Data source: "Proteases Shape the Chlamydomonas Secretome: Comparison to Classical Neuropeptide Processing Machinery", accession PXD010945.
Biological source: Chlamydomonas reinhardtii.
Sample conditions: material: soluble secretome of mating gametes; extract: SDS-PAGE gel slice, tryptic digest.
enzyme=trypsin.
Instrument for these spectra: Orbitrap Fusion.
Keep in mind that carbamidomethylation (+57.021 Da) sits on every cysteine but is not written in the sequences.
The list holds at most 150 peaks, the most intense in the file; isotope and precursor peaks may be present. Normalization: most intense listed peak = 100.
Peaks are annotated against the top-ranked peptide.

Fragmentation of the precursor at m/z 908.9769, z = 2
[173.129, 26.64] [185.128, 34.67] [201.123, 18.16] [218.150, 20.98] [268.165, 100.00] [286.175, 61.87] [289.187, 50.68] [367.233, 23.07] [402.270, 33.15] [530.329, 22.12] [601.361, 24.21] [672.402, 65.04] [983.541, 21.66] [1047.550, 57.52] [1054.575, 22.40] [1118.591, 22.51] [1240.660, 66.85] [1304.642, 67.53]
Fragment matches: 218.150 y2 +AK; 289.187 y3 +A; 402.270 y4 +I; 530.329 y5 +Q; 601.361 y6 +A; 672.402 y7 +A; 1047.550 y10 +DM[+15.9949]I; 1118.591 y11 +A; 1304.642 y13 +DA; 185.128 b2 +IA; 286.175 b3 +T; 201.123 y2-NH3; 268.165 b3-H2O; 367.233 b4-H2O
Candidate: IATVQDAADM[+15.9949]IAAQIAAK [99%]
Mods: oxidation on M10
Error: -0.4 ppm
Explained intensity: 81%
Backbone bonds with an ion: 11 of 17
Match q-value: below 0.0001
From protein: Acyl carrier protein (CHLRE_13g577100v5, Q6UKY5)
Location: 98-115
Precursor neutral mass: 1815.939 Da
Residues the ladder does not order: I1-A2, V4-Q5, D6-A7, D9-I11, A17-K18